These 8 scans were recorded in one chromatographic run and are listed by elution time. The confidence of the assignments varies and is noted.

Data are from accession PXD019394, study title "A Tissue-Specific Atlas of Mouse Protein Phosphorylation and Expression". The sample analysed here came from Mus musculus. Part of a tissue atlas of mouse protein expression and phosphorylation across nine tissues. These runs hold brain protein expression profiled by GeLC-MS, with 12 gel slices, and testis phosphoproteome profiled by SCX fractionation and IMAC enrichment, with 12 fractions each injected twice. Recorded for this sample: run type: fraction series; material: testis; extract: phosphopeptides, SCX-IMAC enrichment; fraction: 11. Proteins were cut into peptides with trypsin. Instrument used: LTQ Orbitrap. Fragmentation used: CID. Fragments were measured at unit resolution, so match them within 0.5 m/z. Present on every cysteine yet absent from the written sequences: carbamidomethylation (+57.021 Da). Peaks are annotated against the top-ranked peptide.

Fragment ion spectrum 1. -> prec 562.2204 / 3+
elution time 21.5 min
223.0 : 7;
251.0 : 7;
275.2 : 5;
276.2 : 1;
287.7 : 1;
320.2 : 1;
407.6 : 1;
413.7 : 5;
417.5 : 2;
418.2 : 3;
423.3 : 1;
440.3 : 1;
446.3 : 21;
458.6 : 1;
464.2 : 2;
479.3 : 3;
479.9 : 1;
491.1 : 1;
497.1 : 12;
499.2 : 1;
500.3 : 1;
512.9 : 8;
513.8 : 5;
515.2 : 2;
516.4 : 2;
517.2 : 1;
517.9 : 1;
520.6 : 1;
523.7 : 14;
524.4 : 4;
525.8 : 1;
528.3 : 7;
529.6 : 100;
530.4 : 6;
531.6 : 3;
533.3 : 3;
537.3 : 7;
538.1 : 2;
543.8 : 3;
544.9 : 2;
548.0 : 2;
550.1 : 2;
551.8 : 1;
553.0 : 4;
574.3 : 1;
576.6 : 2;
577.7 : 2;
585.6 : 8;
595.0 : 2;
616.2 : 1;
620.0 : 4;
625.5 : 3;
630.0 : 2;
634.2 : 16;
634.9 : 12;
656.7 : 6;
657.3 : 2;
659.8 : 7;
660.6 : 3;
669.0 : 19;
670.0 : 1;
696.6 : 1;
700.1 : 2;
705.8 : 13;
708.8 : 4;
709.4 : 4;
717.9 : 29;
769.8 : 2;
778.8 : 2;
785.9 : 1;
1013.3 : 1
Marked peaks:
m/z 275.2: y2 +KK
m/z 528.3: y9++
m/z 634.2: y11++ +PD
m/z 717.9: y12++ +S[Phospho]
m/z 251.0: b2 +SY
m/z 418.2: b3 +S[Phospho]
m/z 705.8: b12++
m/z 479.3: y9-H3PO4++
m/z 669.0: y12-H3PO4++
m/z 446.3: y12-H3PO4+++
m/z 497.1: b4-H2O
m/z 656.7: b12-H3PO4++
m/z 223.0: a2
m/z 585.6: y10++ or y11-H3PO4++
m/z 529.6: parent-H3PO4+++
Likeliest peptide: SYS[Phospho]PDGKES[Phospho]PSDKK (confident, 98%)

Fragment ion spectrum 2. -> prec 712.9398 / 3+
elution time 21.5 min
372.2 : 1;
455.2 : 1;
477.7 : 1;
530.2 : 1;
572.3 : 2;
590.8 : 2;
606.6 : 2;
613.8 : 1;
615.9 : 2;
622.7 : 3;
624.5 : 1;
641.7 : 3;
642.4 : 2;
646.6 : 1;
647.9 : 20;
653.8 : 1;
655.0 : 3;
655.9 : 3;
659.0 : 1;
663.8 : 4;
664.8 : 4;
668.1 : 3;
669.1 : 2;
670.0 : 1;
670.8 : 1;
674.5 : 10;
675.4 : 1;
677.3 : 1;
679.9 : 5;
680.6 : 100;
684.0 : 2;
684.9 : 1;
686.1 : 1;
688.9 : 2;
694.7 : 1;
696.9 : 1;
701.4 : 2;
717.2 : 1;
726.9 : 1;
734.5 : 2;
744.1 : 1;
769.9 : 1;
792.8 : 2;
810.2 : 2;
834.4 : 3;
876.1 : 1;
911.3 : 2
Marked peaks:
m/z 668.1: b6
m/z 655.0: b12-H3PO4++
m/z 684.0: b13-H3PO4++
m/z 834.4: b16-H3PO4++
m/z 680.6: parent-H3PO4+++
m/z 669.1: b6 isotope
Likeliest peptide: GGRDS[Phospho]DQDS[Phospho]AEEGTAEKPK (probable, 85%); or GGRDS[Phospho]DQDSAEEGT[Phospho]AEKPK (unlikely, 15%)

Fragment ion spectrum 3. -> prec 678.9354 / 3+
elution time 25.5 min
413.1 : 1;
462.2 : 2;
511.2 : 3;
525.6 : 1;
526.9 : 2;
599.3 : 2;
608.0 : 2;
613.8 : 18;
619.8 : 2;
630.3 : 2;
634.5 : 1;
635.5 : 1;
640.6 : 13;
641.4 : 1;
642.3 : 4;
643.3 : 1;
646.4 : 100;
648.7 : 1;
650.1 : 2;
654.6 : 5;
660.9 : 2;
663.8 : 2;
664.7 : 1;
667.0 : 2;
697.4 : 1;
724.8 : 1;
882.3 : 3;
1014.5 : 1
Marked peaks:
m/z 642.3: y5
m/z 511.2: b8++
m/z 462.2: b8-H3PO4++
m/z 882.3: b15-H3PO4++
m/z 646.4: parent-H3PO4+++
m/z 643.3: y5 isotope
Likeliest peptide: S[Phospho]RS[Phospho]RDSGDENEPIQER (unlikely, 35%); or S[Phospho]RSRDS[Phospho]GDENEPIQER (unlikely, 30%); or SRS[Phospho]RDS[Phospho]GDENEPIQER (unlikely, 20%)

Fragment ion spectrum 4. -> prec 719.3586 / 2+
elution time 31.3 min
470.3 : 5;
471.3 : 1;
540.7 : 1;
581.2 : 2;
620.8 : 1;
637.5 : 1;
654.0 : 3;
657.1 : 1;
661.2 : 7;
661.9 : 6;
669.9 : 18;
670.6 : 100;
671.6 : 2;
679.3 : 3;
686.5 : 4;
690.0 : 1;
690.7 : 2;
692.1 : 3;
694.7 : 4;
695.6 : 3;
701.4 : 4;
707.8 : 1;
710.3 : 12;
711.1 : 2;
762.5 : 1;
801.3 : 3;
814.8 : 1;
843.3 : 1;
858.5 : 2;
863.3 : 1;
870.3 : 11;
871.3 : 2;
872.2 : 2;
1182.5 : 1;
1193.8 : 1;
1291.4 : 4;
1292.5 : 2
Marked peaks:
m/z 470.3: y4
m/z 801.3: b9
m/z 1291.4: b13
m/z 870.3: b10-H3PO4
m/z 670.6: parent-H3PO4++
m/z 710.3: parent-H2O++
m/z 471.3: y4 isotope
m/z 871.3: b10-H3PO4 isotope
m/z 1292.5: b13 isotope
Likeliest peptide: RVAGGSGSES[Phospho]PLLK (likely, 75%); or RVAGGS[Phospho]GSESPLLK (unlikely, 10%); or RVAGGSGS[Phospho]ESPLLK (unlikely, 5%)

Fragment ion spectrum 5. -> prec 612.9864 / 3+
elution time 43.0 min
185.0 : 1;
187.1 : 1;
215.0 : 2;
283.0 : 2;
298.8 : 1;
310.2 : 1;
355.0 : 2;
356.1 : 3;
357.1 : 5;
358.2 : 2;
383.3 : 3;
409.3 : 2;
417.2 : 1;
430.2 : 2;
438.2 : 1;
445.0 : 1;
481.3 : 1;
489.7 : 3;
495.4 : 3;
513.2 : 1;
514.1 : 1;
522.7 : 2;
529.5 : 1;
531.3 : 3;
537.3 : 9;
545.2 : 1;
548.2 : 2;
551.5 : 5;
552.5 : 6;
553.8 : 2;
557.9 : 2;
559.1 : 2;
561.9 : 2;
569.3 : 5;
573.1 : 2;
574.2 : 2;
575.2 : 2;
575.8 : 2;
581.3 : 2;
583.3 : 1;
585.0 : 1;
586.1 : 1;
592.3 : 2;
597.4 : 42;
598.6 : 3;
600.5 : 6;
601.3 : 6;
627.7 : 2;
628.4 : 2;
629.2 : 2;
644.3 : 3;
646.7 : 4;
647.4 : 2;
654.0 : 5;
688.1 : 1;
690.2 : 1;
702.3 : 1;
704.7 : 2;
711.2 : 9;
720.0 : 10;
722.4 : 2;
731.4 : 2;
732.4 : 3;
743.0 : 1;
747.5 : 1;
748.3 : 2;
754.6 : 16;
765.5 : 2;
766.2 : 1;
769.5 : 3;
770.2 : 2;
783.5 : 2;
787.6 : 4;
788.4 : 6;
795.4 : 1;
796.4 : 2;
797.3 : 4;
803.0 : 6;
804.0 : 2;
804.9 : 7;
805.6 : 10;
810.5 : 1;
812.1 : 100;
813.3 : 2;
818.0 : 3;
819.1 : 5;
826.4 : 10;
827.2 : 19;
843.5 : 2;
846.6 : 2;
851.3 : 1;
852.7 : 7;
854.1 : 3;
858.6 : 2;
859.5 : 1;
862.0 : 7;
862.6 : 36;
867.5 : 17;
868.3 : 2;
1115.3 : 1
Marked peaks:
m/z 383.3: y6++
m/z 553.8: y9++ +EVL
m/z 597.4: y10++ +S
m/z 711.2: y12++ +NI
m/z 754.6: y13++ +S
m/z 812.1: y14++ +D
m/z 862.6: y15++ +T
m/z 215.0: b2 +IT
m/z 644.3: b6
m/z 731.4: b7 +S
Likeliest peptide: ITDSNISEVLHPEVQR (confident, 98%)

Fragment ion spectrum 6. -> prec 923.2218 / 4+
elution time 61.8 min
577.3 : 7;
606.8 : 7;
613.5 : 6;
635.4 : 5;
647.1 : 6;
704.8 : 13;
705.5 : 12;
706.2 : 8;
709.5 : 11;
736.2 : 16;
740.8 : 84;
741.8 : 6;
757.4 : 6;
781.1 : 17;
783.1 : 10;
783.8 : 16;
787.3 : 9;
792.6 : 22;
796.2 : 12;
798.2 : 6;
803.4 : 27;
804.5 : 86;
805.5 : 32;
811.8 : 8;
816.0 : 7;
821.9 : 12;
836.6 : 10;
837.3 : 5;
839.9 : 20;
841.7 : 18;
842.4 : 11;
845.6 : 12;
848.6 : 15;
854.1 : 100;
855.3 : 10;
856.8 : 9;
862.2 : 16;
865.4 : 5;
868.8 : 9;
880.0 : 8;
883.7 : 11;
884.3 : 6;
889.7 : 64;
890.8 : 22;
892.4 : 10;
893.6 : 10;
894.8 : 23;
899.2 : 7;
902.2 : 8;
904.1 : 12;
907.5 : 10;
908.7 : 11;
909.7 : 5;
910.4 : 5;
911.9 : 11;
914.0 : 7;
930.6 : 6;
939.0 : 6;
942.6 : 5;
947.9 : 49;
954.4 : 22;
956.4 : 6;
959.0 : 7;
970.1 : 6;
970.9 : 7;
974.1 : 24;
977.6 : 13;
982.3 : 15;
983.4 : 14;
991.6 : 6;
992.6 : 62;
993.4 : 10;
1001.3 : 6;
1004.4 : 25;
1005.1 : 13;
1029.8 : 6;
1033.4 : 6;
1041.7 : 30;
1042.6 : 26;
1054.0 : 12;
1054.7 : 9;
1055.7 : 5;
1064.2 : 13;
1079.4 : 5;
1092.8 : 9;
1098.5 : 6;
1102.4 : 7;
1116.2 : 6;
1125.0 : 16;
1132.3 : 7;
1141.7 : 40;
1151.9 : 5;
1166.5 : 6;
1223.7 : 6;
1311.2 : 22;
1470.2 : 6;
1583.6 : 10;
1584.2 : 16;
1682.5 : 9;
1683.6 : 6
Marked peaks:
m/z 804.5: y15++
m/z 854.1: y16++ +V
m/z 889.7: y17++ +A
m/z 954.4: y18++ +E
m/z 1054.0: y20++ +VT
m/z 1583.6: b14
m/z 792.6: b14++
m/z 892.4: b16++ +VT
m/z 992.6: b18++ +EA
m/z 1041.7: b19++ +V
m/z 1141.7: b21++ +QA
m/z 947.9: b17-H2O++
m/z 740.8: y21+++ or y14++
Likeliest peptide: [Gln->pyro-Glu]-QDYIDYSDSGKNTLVTEAVQAPQLAAEAVNVIKR (probable, 90%)

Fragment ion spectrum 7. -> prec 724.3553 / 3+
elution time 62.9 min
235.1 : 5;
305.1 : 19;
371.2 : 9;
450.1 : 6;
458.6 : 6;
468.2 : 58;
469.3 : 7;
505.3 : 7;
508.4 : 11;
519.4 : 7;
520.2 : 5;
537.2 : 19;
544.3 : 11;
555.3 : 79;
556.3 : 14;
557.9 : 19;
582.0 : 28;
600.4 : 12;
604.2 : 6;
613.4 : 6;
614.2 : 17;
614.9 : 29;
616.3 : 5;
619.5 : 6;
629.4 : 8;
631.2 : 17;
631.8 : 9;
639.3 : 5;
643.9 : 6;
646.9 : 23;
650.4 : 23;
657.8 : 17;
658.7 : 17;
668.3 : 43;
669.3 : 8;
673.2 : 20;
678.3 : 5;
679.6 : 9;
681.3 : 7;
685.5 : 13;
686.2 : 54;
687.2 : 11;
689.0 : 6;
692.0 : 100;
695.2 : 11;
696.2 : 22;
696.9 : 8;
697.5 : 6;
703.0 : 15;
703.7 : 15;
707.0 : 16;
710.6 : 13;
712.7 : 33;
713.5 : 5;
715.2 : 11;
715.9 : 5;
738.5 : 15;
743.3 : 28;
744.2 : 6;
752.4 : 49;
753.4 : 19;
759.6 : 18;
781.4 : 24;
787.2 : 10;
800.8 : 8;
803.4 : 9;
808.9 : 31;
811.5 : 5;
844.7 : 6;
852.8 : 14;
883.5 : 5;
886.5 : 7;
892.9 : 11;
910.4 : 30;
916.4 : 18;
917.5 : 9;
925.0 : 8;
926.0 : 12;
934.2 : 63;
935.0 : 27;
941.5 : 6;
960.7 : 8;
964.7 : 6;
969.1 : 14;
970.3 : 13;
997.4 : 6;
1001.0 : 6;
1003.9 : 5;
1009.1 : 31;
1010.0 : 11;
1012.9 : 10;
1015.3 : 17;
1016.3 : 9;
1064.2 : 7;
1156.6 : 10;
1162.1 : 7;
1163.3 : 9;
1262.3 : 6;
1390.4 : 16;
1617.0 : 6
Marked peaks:
m/z 371.2: y3 +HSK
m/z 468.2: y4 +P
m/z 555.3: y5 +S
m/z 668.3: y6 +L
m/z 781.4: y7 +L
m/z 910.4: y8 +E
m/z 505.3: y9++ +V
m/z 1156.6: y10 +F
m/z 686.2: y12++ +DV
m/z 934.2: y17++
m/z 305.1: b2 +HS[Phospho]
m/z 673.2: b6
m/z 916.4: b8 +QD
m/z 1015.3: b9 +V
m/z 508.4: b9++
m/z 582.0: b10++ +F
m/z 631.2: b11++ +V
m/z 696.2: b12++ +E
m/z 752.4: b13++ +L
m/z 808.9: b14++ +L
m/z 852.8: b15++ +S
m/z 1012.9: b18++ +PHS
m/z 450.1: y4-H2O
m/z 619.5: y11-H2O++
m/z 925.0: y17-H2O++
m/z 997.4: b9-H2O
m/z 743.3: b13-H2O++
m/z 803.4: b15-H3PO4++
m/z 1003.9: b18-H2O++
m/z 646.9: b12-H3PO4++ or b17+++
m/z 692.0: parent-H3PO4+++
m/z 469.3: y4 isotope
m/z 556.3: y5 isotope
m/z 669.3: y6 isotope
m/z 917.5: b8 isotope
m/z 1016.3: b9 isotope
Likeliest peptide: HS[Phospho]PSALQDVFVELLSPHSK (probable, 95%)

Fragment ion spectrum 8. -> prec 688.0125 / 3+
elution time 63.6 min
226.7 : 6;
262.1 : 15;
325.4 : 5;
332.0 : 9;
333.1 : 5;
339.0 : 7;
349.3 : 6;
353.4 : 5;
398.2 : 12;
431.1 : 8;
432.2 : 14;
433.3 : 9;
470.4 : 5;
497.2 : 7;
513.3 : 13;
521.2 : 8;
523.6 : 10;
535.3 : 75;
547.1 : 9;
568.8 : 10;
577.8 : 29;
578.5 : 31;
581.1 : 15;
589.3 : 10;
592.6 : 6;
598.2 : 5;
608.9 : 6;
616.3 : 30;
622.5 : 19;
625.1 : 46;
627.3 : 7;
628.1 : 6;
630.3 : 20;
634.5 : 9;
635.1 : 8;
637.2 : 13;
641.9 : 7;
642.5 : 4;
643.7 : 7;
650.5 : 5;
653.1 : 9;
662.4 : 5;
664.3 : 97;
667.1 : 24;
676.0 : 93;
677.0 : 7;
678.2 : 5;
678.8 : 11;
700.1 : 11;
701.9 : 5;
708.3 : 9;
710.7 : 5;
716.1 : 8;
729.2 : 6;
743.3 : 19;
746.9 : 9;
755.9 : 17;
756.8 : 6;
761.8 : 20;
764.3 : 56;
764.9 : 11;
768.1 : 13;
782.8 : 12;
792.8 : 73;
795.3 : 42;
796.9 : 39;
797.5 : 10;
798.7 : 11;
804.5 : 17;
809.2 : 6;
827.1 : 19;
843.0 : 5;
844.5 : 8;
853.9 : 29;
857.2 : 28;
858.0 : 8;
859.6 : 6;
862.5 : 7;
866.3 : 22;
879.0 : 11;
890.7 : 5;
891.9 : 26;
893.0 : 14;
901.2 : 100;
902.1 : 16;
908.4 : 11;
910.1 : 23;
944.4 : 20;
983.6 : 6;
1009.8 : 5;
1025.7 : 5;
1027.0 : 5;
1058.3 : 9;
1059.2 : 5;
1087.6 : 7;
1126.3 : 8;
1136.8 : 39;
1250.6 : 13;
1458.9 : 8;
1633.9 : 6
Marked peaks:
m/z 262.1: y2 +SR
m/z 349.3: y3 +S
m/z 535.3: y4 +W
m/z 664.3: y5 +E
m/z 795.3: y6 +M
m/z 398.2: y6++
m/z 908.4: y7 +L
m/z 761.8: y12++
m/z 796.9: y13++ +A
m/z 853.9: y14++ +L
m/z 910.1: y15++ +L
m/z 470.4: b4
m/z 577.8: b10++
m/z 634.5: b11++ +L
m/z 700.1: b12++ +M
m/z 764.3: b13++ +E
m/z 901.2: b15++ +WS
m/z 944.4: b16++ +S
m/z 844.5: y14-H2O++
m/z 568.8: b10-H2O++
m/z 891.9: b15-H2O++
Likeliest peptide: ENLLAEKVEQLMEWSSR (confident, 99%)